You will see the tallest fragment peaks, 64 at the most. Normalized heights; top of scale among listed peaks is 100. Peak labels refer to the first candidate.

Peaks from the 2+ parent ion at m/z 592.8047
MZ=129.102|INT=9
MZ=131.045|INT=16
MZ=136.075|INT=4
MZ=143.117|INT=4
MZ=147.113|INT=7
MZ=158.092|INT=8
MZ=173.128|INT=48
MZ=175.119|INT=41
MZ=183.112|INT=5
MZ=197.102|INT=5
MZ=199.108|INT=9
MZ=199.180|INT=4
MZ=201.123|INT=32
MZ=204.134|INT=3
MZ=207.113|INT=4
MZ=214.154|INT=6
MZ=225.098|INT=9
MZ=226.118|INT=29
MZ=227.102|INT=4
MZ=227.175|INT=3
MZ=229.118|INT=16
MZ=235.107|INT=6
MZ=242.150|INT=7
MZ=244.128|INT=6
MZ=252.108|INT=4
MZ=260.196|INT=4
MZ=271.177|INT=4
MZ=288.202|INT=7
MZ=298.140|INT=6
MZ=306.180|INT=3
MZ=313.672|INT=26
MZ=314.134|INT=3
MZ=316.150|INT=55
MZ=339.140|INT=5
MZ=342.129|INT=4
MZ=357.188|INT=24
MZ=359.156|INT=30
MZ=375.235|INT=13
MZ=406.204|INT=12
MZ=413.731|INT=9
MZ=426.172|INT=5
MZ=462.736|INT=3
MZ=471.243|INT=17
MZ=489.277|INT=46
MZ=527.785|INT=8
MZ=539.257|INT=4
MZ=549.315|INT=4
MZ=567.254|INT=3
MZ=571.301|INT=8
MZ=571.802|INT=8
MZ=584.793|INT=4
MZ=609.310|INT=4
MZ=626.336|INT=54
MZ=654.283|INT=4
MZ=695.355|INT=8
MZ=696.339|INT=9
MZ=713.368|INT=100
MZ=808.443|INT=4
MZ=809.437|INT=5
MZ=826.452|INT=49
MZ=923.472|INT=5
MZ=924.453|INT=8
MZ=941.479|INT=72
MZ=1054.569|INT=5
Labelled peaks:
y1 +R: 175.12
y2 +L: 288.20
y3 +S: 375.24
y4 +N: 489.28
y5 +H: 626.34
y5(2+): 313.67
y6 +S: 713.37
y6(2+): 357.19
y7 +L: 826.45
y7(2+): 413.73
y8 +D: 941.48
y8(2+): 471.24
y9 +L: 1054.57
y9(2+): 527.79
b1 +[Carbamyl]-S: 131.05
b2 +L: 244.13
b3 +D: 359.16
y1-NH3: 158.09
y2-NH3: 271.18
y5-NH3: 609.31
y6-H2O: 695.36
y7-H2O: 808.44
y8-H2O: 923.47
y8-NH3: 924.45
b2-H2O: 226.12
int. LS-CO: 173.13
int. LS-H2O: 183.11
int. SH-CO: 197.10
int. LS: 201.12
int. SH: 225.10
int. LD: 229.12
int. HN: 252.11
int. DLS-H2O: 298.14
int. DLS: 316.15
int. SHN: 339.14
int. SHNS: 426.17
Rank 1: [Carbamyl]-SLDLSHNSLR
Match probability: 99%
Calculated monoisotopic mass: 1183.5945 Da; Intensity explained: 84%; Bonds covered: 9 of 9; Protein match: Monocyte differentiation antigen CD14 (CD14, P08571); Residues: 253-262; Species: Homo sapiens; Measured neutral mass: 1183.595 Da

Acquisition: The sample material stems from Homo sapiens. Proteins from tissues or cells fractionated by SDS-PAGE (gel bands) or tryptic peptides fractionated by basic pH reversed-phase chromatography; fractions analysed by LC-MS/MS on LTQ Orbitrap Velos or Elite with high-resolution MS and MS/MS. Recorded for this sample: clinical group: histologically normal; time: adult; material: monocytes; extract: basic reversed-phase peptide fractionation; method: basic reversed-phase fractionation, LTQ Orbitrap Elite; fraction: 04. MS/MS fragmentation: HCD.